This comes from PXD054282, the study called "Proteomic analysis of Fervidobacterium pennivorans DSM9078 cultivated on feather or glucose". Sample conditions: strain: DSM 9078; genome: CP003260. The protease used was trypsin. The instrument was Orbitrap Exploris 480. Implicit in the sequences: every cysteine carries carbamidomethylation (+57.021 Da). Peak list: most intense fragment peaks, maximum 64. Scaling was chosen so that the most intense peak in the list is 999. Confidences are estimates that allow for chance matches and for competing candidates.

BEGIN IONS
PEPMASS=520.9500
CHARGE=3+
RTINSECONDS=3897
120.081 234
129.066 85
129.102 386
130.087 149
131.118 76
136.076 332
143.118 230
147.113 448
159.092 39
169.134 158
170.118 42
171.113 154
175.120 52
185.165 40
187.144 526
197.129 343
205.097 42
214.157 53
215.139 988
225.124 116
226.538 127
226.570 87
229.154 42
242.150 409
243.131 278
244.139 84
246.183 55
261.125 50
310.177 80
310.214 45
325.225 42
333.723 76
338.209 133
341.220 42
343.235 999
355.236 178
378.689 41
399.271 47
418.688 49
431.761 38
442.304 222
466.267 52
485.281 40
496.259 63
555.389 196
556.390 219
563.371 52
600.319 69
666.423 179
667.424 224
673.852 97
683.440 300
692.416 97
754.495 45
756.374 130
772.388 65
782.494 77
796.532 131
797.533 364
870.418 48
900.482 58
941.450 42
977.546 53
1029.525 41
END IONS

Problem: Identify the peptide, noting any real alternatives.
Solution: TLFGLEKEGIYYK
P(correct): 0.99

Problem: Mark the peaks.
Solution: F immonium (120.08); y1-H2O (129.10); y1-NH3 (130.09); Y immonium (136.08); y1 (147.11); a2 (187.14); b2-H2O (197.13); b2 (215.14); y2 (310.18); y10++ (600.32); y11++ (673.85); y6 (772.39); y7 (900.48); y8 (1029.53)
Probably mixed in: EIIQIVPVK [z=2] - y2 (246.18); y3 (343.24); y4 (442.30); y5 (555.39); y7 (796.53)